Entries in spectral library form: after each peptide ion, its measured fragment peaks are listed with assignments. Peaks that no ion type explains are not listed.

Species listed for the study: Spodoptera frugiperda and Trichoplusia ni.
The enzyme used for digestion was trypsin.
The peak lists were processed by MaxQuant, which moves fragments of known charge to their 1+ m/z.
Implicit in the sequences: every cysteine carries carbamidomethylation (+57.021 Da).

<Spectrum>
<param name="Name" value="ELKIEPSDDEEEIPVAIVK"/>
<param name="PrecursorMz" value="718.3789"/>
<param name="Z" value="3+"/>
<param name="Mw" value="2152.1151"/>
<mass>129.103 147.113 243.134 268.166 359.266 381.250 430.303 544.193 595.344 613.359 626.426 739.508 868.548 997.586 1414.618</mass>
<y>221 62 49 211 79 210 68 62 84 198 1000 109 110 82 65</y>
<label>"y(1)-H2O" "y(1)" "b(2)" "int. PVA" "y(3)" "int. IPVA" "y(4)" "int. PSDDE" "b(5)-H2O" "b(5)" "y(6)" "y(7)" "y(8)" "y(9)" "b(12)"</label>
</Spectrum>
Certainty: 99%

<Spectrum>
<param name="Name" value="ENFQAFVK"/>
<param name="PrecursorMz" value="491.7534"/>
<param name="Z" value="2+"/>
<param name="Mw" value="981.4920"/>
<mass>120.081 129.102 130.086 147.113 226.082 246.181 347.170 373.150 393.251 464.287 501.208 575.318 592.347 739.415</mass>
<y>1000 314 300 808 405 405 201 436 431 974 165 396 395 469</y>
<label>"immonium F" "y(1)-H2O" "y(1)-NH3" "y(1)" "b(2)-H2O" "y(2)" "int. FQA" "b(3)-H2O" "y(3)" "y(4)" "b(4)-H2O" "y(5)-NH3" "y(5)" "y(6)"</label>
</Spectrum>
Certainty: 99%

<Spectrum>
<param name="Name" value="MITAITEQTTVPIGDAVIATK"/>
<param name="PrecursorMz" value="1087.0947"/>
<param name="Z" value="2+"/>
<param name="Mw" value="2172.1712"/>
<mass>217.137 245.131 248.160 286.176 319.197 328.168 346.183 383.194 399.206 417.217 432.283 454.230 502.307 530.302 531.349 553.299 602.388 774.441 966.565 984.573 1083.632 1184.694 1285.742 1396.780 1413.795 1542.835 1643.901</mass>
<y>93 76 46 84 91 116 84 82 191 234 137 75 49 59 48 172 112 138 42 1000 115 105 98 46 68 48 221</y>
<label>"a(2)" "b(2)" "y(2)" "int. ITA" "y(3)" "b(3)-H2O" "b(3)" "int. PIGD" "b(4)-H2O" "b(4)" "y(4)" "int. PIGDA" "a(5)" "b(5)" "y(5)" "int. PIGDAV" "y(6)" "y(8)" "y(10)-H2O" "y(10)" "y(11)" "y(12)" "y(13)" "y(14)-NH3" "y(14)" "y(15)" "y(16)"</label>
</Spectrum>
Certainty: 99%